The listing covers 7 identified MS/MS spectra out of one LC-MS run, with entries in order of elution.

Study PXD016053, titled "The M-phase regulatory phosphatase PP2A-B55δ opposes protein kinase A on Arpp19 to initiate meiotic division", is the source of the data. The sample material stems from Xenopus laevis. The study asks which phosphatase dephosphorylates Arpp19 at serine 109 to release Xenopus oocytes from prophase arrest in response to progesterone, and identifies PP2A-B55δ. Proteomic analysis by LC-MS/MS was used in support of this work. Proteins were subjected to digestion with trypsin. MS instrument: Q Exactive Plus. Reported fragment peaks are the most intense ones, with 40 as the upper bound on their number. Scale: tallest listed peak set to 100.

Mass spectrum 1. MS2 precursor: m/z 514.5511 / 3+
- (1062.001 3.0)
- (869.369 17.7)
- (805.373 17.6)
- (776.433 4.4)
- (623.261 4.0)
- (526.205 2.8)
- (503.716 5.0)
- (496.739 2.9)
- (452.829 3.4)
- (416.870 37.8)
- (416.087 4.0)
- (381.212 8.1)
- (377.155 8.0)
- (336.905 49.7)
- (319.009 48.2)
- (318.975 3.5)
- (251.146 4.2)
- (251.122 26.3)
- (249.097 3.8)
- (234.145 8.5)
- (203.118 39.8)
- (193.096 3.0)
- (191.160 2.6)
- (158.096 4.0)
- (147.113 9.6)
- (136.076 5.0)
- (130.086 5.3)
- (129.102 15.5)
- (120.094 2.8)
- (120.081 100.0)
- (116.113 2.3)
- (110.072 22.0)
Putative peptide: FMEQHPEM[Oxidation]DFSK
Confidence: 90%
Explained peaks:
  110.072 imm H
  120.081 imm F
  129.102 y(1)-H2O
  130.086 y(1)-NH3
  147.113 y(1)
  234.145 y(2)
  251.122 a(2)
  377.155 b(6)-NH3(2+)
  381.212 y(3)
  503.716 y(8)(2+)
  526.205 internal-MEQH
  623.261 y(10)-H2O(2+)
  805.373 y(7)-CH4SO
  869.369 y(7)

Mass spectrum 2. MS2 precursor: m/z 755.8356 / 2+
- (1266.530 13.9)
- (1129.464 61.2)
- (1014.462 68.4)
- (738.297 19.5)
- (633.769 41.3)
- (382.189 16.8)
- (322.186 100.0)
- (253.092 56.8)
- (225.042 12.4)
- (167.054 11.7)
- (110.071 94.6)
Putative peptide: MLHDYIGDEDFR
Confidence: 90%
Explained peaks:
  110.071 imm H
  253.092 internal-HD
  322.186 y(2)
  382.189 b(3)
  633.769 y(10)(2+)
  738.297 y(6)
  1129.464 y(9)
  1266.530 y(10)

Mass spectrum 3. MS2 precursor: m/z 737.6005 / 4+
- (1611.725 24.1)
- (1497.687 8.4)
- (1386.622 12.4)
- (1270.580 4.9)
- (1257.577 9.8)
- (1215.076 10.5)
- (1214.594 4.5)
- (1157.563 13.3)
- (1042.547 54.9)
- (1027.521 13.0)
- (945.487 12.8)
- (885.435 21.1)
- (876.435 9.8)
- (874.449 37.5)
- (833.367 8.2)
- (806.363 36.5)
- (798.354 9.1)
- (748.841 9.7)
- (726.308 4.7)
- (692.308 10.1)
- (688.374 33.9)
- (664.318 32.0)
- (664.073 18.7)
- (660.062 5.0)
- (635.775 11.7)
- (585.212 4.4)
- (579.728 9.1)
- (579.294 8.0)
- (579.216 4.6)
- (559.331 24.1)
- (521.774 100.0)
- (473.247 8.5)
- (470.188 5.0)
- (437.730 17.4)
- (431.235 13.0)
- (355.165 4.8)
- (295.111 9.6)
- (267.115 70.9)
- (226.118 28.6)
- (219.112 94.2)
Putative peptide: YMPQEDDWDRDLLLDPAWEKQQR
Confidence: 90%
Explained peaks:
  226.118 internal-PQ
  267.115 a(2)
  295.111 b(2)
  431.235 y(3)
  437.730 y(6)(2+)
  470.188 internal-PQED
  473.247 y(7)(2+)
  521.774 y(8)(2+)
  559.331 y(4)
  579.294 y(9)(2+)
  585.212 internal-PQEDD
  664.073 y(21)(4+)
  664.318 y(21)(4+) M+1
  688.374 y(5)
  874.449 y(6)
  945.487 y(7)
  1042.547 y(8)
  1157.563 y(9)

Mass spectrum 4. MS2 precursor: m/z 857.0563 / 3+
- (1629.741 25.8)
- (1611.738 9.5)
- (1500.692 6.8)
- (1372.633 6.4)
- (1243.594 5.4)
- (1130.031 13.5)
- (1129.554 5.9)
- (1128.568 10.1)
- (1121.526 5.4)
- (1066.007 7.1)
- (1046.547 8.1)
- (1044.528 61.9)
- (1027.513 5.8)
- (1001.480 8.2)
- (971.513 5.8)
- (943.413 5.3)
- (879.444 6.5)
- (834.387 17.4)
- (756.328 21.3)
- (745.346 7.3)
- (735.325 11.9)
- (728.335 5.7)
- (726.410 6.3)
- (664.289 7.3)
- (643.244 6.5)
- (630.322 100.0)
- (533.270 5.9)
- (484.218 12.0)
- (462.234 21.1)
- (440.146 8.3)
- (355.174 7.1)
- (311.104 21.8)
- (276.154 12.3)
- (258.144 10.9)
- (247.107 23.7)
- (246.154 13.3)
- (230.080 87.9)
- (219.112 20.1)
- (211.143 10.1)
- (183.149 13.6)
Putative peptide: YM[Oxidation]EQEDTWDRDLLLDPAWEK
Confidence: 99%
Explained peaks:
  247.107 b(2)-CH4SO
  258.144 y(2)-H2O
  276.154 y(2)
  311.104 b(2)
  355.174 internal-PAW
  440.146 b(3)
  462.234 y(3)
  484.218 internal-PAWE
  533.270 y(4)
  630.322 y(5)
  745.346 y(6)
  879.444 y(14)(2+)
  971.513 y(8)
  1001.480 y(16)(2+)
  1130.031 y(18)(2+)

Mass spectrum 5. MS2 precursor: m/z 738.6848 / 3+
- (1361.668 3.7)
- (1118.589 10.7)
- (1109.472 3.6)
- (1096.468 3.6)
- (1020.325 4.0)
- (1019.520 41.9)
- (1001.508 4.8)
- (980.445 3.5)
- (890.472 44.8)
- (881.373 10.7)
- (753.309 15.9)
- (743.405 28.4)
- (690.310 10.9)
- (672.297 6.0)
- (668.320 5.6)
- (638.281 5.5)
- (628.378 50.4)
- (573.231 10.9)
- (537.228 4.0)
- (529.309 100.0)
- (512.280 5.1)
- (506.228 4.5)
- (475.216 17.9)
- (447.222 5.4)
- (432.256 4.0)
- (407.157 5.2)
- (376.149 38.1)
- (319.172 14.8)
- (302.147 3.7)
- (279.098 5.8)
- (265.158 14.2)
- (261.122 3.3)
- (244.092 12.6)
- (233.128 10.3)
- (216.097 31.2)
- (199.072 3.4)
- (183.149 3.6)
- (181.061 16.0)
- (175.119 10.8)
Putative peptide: SQPYDVYDQVEFDVPIGSR
Confidence: 99%
Explained peaks:
  175.119 y(1)
  199.072 b(2)-NH3
  216.097 b(2)
  233.128 internal-PY-CO
  244.092 internal-DQ
  261.122 internal-PY
  265.158 y(5)(2+)
  279.098 internal-YD
  302.147 y(3)-NH3
  319.172 y(3)
  376.149 internal-PYD
  407.157 internal-YDQ
  432.256 y(4)
  475.216 internal-PYDV
  506.228 internal-VYDQ
  512.280 y(5)-NH3
  529.309 y(5)
  573.231 b(5)-H2O
  628.378 y(6)
  638.281 internal-PYDVY
  672.297 b(6)-H2O
  690.310 b(6)
  743.405 y(7)
  753.309 internal-PYDVYD
  890.472 y(8)
  1001.508 y(9)-H2O
  1019.520 y(9)
  1096.468 b(9)
  1118.589 y(10)
  1361.668 y(12)

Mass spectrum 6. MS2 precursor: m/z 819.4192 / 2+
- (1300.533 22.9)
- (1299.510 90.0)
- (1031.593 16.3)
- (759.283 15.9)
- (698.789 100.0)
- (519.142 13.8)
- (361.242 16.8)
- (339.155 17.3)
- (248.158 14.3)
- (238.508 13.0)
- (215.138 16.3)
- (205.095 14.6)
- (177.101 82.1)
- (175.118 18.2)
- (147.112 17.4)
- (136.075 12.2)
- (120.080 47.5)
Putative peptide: GFGTDEDTIIDIITK
Confidence: 90%
Explained peaks:
  120.080 imm F
  147.112 y(1)
  177.101 a(2)
  205.095 b(2)
  248.158 y(2)
  361.242 y(3)
  1031.593 y(9)

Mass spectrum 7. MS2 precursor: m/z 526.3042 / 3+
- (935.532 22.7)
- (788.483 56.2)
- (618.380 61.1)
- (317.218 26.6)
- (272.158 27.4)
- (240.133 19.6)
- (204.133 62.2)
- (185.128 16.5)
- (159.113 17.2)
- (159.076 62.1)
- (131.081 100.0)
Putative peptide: SALASVIM[Oxidation]GLSTILGK
Confidence: 90%
Explained peaks:
  131.081 a(2)
  159.076 b(2)
  159.113 y(3)(2+)
  185.128 internal-AL
  204.133 y(2)
  272.158 b(3)
  317.218 y(3)
  618.380 y(6)
  788.483 y(8)
  935.532 y(9)